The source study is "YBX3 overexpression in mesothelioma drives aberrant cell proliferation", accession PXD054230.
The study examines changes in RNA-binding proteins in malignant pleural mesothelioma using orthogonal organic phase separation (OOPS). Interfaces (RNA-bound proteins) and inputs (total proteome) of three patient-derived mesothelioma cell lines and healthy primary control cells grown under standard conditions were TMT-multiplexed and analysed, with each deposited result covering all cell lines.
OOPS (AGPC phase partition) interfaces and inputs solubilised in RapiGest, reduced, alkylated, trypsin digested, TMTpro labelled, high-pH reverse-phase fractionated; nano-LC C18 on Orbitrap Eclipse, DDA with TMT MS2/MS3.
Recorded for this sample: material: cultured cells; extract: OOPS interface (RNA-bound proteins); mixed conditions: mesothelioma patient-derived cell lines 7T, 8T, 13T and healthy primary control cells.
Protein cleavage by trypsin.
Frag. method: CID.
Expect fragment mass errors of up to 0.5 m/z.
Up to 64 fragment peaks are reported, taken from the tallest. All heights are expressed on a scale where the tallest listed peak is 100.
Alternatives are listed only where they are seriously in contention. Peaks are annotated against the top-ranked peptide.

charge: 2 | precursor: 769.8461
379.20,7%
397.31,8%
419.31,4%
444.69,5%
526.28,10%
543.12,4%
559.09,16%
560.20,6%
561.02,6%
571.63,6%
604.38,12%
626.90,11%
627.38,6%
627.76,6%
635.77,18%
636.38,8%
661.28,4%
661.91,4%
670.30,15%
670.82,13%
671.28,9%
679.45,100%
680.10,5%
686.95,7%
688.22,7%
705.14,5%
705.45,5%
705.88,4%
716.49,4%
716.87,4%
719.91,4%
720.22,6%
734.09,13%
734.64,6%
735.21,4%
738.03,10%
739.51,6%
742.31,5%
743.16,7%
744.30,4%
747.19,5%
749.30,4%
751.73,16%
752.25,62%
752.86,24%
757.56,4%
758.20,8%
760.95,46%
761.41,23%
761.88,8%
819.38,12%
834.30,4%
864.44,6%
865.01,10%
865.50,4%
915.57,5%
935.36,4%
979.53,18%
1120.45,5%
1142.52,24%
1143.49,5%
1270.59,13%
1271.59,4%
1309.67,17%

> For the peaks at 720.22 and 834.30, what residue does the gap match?
With a residue mass of 114.04, asparagine (N) matches the gap of 114.08.

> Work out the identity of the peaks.
y3-H2O = 379.20, y3 = 397.31, b1 = 419.31, y4-NH3 = 543.12, y4 = 560.20, b3 = 604.38, b4 = 705.45, y5 = 720.22, p-H2O++ = 760.95, b5 = 819.38, y6 = 834.30, y7 = 935.36, b6 = 979.53, y9 = 1120.45, b7 = 1142.52, b7 iso1 = 1143.49, b8 = 1270.59, b8 iso1 = 1271.59

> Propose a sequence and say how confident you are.
[TMTpro]-NGQTNC[Carbamidomethyl]YQSY (confident, 99%)